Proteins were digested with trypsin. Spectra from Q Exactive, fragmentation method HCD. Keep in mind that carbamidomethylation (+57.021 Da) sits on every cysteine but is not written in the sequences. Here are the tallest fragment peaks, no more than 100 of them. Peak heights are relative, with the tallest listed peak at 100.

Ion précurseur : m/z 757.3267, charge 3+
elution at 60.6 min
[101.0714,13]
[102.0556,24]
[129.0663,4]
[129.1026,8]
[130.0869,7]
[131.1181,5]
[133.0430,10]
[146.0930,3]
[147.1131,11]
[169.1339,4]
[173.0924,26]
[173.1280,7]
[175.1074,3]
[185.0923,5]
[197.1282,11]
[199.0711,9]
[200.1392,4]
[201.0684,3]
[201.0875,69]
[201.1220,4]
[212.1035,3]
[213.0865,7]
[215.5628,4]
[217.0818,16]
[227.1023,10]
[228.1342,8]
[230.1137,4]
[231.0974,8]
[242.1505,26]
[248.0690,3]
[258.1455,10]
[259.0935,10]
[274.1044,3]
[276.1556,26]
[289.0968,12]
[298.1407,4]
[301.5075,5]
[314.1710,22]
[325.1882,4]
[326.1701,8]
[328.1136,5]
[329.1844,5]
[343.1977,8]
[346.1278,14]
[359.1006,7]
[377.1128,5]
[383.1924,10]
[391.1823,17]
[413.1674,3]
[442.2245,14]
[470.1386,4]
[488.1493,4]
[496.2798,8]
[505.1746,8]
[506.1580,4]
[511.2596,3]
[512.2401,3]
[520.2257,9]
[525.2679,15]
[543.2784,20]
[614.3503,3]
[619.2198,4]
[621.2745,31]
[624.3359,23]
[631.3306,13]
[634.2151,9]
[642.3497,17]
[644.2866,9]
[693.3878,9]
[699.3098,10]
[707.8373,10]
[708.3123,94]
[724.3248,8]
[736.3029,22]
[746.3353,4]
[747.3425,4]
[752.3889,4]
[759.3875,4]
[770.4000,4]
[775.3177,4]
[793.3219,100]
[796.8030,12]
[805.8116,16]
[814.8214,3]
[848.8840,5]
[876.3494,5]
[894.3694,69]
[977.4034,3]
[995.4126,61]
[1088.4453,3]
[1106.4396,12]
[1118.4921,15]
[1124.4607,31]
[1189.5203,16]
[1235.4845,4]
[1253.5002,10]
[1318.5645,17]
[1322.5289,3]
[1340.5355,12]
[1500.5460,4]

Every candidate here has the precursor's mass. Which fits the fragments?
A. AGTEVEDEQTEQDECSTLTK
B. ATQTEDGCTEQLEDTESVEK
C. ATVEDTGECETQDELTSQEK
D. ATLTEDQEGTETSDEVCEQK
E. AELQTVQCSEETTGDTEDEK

The answer is E, AELQTVQCSEETTGDTEDEK. b and y ions matched to peaks: 3 for A, 3 for B, 3 for C, 2 for D and 18 for E.

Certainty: very high, 99%
Annotation:
  101.0714 Imm-Q
  102.0556 Imm-E
  129.1026 y1-H2O
  130.0869 y1-NH3
  133.0430 Imm-C(cam)
  147.1131 y1
  173.0924 a2
  173.1280 TV-CO internal
  199.0711 SE-H2O internal
  200.1392 VQ-CO internal
  201.0875 b2
  201.1220 TV internal
  212.1035 QT-H2O internal
  213.0865 ET-H2O internal
  217.0818 SE internal
  228.1342 VQ internal
  230.1137 QT internal
  231.0974 ET internal
  242.1505 LQ internal
  248.0690 CS internal
  258.1455 y2-H2O
  259.0935 EE internal
  274.1044 TGD internal
  276.1556 y2
  289.0968 QC internal
  314.1710 b3
  325.1882 LQT-H2O internal
  328.1136 SEE-H2O internal
  329.1844 QTV internal
  343.1977 LQT internal
  346.1278 SEE internal
  359.1006 CSE-H2O internal
  377.1128 CSE internal
  391.1823 y3
  505.1746 QCSE internal
  506.1580 CSEE internal
  520.2257 y4
  525.2679 b5-H2O
  543.2784 b5
  614.3503 a6
  621.2745 y5
  624.3359 b6-H2O
  642.3497 b6
  736.3029 y6
  752.3889 b7-H2O
  770.4000 b7
  775.3177 y7-H2O
  793.3219 y7
  805.8116 y14-H2O++
  814.8214 y14++
  894.3694 y8
  977.4034 y9-H2O
  995.4126 y9
  1106.4396 y10-H2O
  1124.4607 y10
  1235.4845 y11-H2O
  1253.5002 y11
  1322.5289 y12-H2O
  1340.5355 y12